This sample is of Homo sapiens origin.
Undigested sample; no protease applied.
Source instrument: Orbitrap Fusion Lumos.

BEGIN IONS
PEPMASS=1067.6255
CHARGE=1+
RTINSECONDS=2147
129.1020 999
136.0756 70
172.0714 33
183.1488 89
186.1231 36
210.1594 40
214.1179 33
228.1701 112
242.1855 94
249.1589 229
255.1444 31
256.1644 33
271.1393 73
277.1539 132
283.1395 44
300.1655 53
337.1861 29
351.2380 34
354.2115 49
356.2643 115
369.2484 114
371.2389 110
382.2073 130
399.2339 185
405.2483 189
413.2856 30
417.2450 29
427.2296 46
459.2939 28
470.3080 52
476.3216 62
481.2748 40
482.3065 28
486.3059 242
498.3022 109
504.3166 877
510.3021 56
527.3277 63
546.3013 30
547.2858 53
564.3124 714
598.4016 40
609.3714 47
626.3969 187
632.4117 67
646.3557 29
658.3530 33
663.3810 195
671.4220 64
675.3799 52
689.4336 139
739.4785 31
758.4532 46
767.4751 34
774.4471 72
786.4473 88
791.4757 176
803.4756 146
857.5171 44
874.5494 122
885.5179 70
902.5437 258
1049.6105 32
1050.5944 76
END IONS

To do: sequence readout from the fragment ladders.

The precursor ion at m/z 1067.6255 carries charge 1+, so its neutral mass is 1066.618 Da.

Here is the y series, read from the C-terminus and starting from water plus a proton (19.018):
y? 564.3124: +545.2946 = a stretch of undetermined residues
y? 663.3810: +99.0686 = V
y? 791.4757: +128.0947 = K
Final y -> MH+: 276.15 = a gap consistent with L/I + Y

The b ladder begins at 1.007 (a proton) and is read from the N-terminus:
b2 277.1539: +276.1466 = a gap consistent with L/I + Y
b3 405.2483: +128.0944 = K
b4 504.3166: +99.0683 = V
b5 632.4117: +128.0951 = K
b6 689.4336: +57.0219 = G
b7 803.4756: +114.0420 = N
b8 902.5437: +99.0681 = V
Whole peptide (MH+, less water) minus the last b ion: 147.07 = F

That gives {276.1466}KVKGNVF; these steps do not settle the rest.

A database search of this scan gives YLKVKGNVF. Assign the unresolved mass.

YL accounts for the 276.1466 gap (calc. 276.147).
Its calculated mass is 1066.618 Da, and the precursor gives 1066.618.

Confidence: very strong
Marked peaks: [(564.3124, "y5"), (663.3810, "y6"), (791.4757, "y7"), (277.1539, "b2"), (405.2483, "b3"), (504.3166, "b4"), (632.4117, "b5"), (689.4336, "b6"), (803.4756, "b7"), (902.5437, "b8"), (547.2858, "y5-17"), (646.3557, "y6-17"), (774.4471, "y7-17"), (486.3059, "b4-18"), (671.4220, "b6-18"), (786.4473, "b7-17"), (885.5179, "b8-17"), (249.1589, "a2"), (476.3216, "a4"), (874.5494, "a8"), (1049.6105, "parent-18"), (1050.5944, "parent-17"), (172.0714, "internal-GN"), (186.1231, "internal-KG"), (214.1179, "internal-NV"), (228.1701, "internal-KV"), (242.1855, "internal-LK"), (271.1393, "internal-GNV"), (300.1655, "internal-KGN"), (356.2643, "internal-KVK"), (399.2339, "internal-VKGN"), (413.2856, "internal-KVKG"), (136.0756, "immonium Y")]